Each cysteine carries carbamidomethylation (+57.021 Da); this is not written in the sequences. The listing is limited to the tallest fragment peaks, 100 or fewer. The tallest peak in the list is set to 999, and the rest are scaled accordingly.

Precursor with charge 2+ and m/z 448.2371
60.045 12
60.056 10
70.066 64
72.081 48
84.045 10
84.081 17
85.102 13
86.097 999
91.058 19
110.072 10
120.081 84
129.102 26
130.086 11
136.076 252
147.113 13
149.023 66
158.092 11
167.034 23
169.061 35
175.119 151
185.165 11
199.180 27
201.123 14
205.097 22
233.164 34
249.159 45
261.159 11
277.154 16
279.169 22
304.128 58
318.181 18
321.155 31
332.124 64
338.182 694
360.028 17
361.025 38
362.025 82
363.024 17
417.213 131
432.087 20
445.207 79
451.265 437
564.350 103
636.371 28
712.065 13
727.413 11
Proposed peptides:
1. [-17.0265]-QGYLIYR | near certain
Modified residues: cyclisation to pyroglutamate on the N-terminus
Molecular formula: C43H62N10O11
Calculated mass: 894.4600 Da
Protein's organism: Cryptococcus neoformans
Neutral mass: 894.460 Da
Stretches of unproven order: Q1-G2
Ion assignments: 84.045 [a1]; 86.097 [Imm-L/I]; 136.076 [Imm-Y]; 158.092 [y1-NH3]; 169.061 [b2]; 175.119 [y1]; 249.159 [YL-CO internal]; 277.154 [YL internal]; 304.128 [a3]; 321.155 [y2-NH3]; 332.124 [b3]; 338.182 [y2]; 417.213 [a4]; 445.207 [b4]; 451.265 [y3]; 564.350 [y4]; 727.413 [y5]

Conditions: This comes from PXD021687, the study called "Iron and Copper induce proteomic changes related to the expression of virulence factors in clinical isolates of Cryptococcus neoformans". Taxon: Cryptococcus neoformans VNI. The sample: strain: clinical isolate 2807 (VNI); material: cytoplasmic protein extract of yeast cells; medium: minimal medium. Digestion enzyme: trypsin. Spectra were acquired on Q Exactive HF.